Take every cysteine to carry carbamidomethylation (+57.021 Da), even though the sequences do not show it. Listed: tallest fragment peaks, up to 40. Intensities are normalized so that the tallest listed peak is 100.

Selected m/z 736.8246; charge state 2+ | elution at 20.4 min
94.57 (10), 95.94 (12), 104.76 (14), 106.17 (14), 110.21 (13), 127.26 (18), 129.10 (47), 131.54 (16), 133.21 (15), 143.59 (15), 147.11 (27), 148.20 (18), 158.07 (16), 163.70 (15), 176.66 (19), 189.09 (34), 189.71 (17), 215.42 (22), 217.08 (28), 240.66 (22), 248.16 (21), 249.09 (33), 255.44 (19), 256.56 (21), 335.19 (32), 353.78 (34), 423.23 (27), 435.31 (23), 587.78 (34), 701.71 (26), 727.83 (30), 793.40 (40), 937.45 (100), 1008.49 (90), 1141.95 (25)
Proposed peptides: {"SETM(+15.99)AGSSEEISTK": "near certain, 99%"}
Modified residues: oxidation on M4; Molecular formula: C57H97N15O28S; Backbone bonds with an ion: 7 of 13; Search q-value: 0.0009; Termini: one end was not made by the enzyme; Residues whose order the peaks leave open: S1-E2, T3-M4, G6-S7, S8-I11
Peak identities:
129.10,y1-18
147.11,y1
189.09,a2
217.08,b2
248.16,y2
249.09,int. TM(+15.99)
335.19,y3
727.83,precursor-18^2
793.40,y7
937.45,y9
1008.49,y10

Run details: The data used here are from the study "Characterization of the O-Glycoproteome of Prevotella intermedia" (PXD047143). Sample organism: Prevotella intermedia ATCC 25611 = DSM 20706. Recorded for this sample: strain: ATCC 25611. Proteolysis: trypsin. Measured on Orbitrap Fusion Lumos.